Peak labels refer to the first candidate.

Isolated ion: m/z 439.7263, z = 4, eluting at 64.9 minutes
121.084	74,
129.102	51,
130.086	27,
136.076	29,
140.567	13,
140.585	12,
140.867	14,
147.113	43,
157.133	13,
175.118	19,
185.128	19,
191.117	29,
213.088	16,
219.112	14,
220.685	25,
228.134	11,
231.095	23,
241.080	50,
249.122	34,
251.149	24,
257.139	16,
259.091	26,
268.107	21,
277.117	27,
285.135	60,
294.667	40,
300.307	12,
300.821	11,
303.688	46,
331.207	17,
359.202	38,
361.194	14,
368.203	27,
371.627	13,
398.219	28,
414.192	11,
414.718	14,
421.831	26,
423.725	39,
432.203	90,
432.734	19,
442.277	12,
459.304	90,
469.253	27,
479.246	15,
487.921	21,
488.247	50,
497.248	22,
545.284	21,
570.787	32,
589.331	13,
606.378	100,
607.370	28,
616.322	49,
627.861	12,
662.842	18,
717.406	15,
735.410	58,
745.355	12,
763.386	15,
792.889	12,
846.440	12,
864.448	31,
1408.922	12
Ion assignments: 147.113 y1 +K | 459.304 y4 +GRV | 606.378 y5 +F | 303.688 y5++ | 735.410 y6 +E | 864.448 y7 +E | 432.734 y7++ | 497.248 y8++ +E | 570.787 y9++ +F | 662.842 y11++ +LA | 487.921 y12+++ +H | 432.203 b3 +FFH | 545.284 b4 +L | 616.322 b5 +A | 763.386 b6 +F | 129.102 y1-H2O | 130.086 y1-NH3 | 442.277 y4-NH3 | 717.406 y6-H2O | 359.202 y6-H2O++ | 846.440 y7-H2O | 423.725 y7-H2O++ | 488.247 y8-H2O++ | 414.192 b3-H2O | 157.133 int. LA-CO | 185.128 int. LA | 191.117 int. AF-CO | 219.112 int. AF | 231.095 int. EE-CO | 241.080 int. EE-H2O | 249.122 int. FE-CO | 251.149 int. HL | 257.139 int. FH-CO | 259.091 int. EE | 277.117 int. FE | 285.135 int. FH | 361.194 int. FGR | 398.219 int. FHL | 469.253 int. FHLA
ID: FFHLAFEEEFGRVK
Confidence: secure
Mass error: -1.1 ppm
Intensity explained: 72%
Cleavages seen: 10 of 13
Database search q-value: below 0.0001
Taxon: Homo sapiens
Order taken from the database: G11-V13

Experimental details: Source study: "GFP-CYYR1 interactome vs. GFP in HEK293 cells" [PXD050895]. The sample comes from Homo sapiens. Sample conditions: strain: HEK293; material: cell lysate; extract: GFP-Trap affinity pull-down. The digesting enzyme was trypsin. Setup: Q Exactive HF-X, HCD.